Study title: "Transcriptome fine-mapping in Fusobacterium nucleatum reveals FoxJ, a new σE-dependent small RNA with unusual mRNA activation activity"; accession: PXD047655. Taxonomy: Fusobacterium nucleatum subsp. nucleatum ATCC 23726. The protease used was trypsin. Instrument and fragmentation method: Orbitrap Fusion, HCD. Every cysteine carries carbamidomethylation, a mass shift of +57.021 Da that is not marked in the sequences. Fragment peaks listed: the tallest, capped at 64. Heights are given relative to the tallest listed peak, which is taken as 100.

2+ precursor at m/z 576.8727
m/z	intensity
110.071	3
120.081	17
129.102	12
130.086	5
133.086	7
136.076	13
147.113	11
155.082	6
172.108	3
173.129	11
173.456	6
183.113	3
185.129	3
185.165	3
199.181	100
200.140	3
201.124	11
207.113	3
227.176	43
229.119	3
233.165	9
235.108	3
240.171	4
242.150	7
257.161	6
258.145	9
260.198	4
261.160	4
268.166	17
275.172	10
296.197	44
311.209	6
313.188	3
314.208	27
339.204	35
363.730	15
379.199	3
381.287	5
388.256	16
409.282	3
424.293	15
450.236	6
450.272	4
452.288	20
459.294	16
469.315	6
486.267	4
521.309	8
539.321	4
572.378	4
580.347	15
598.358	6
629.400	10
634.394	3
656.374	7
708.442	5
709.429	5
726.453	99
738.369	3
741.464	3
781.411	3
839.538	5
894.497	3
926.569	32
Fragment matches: 199.181 [a2] | 726.453 [y7] | 296.197 [b3-H2O] | 227.176 [b2] | 339.204 [int(PGLA)] | 926.569 [y9] | 314.208 [b3] | 452.288 [int(PGLAL)] | 268.166 [int(LPG)] | 388.256 [y3] | 459.294 [y4] | 363.730 [y7 2+] | 580.347 [int(PGLALQ)] | 129.102 [y1-H2O] | 173.129 [int(IS-CO)] | 201.124 [int(IS)] | 147.113 [y1] | 275.172 [y2] | 629.400 [y6] | 258.145 [y2-NH3] | 242.150 [int(LQ)] | 155.082 [int(PG)] | 257.161 [y2-H2O] | 130.086 [y1-NH3] | 839.538 [y8] | 709.429 [y7-NH3] | 572.378 [y5] | 183.113 [int(IS-H2O)] | 313.188 [int(ALQ)] | 185.129 [int(LA)] | 409.282 [b4-H2O]
Proposed sequence: LISLPGLALQK (99%)
PTMs: none
Molecular formula: C54H97N13O14
Calculated monoisotopic mass: 1151.7278 Da
Cleavages seen: 9 of 10
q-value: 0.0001
Order taken from the database: none